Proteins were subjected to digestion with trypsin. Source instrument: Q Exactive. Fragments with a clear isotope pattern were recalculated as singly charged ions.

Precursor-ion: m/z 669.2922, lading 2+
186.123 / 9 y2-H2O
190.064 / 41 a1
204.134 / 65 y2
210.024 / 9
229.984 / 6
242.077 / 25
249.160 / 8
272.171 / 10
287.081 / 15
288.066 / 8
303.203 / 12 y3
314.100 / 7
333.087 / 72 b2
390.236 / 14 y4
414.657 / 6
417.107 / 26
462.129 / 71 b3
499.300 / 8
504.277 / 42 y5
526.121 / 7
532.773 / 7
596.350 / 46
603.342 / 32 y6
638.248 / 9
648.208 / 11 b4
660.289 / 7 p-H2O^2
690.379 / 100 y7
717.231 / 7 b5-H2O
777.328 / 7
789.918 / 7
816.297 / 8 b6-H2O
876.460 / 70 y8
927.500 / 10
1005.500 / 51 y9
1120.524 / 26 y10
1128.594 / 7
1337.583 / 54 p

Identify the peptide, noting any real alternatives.
[+57.0215]-C[+57.0215]DEWSVNSVGK, 90%

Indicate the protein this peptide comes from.
Serotransferrin (TF, P02787), residues 374 to 384.

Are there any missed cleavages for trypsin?
Count: 0.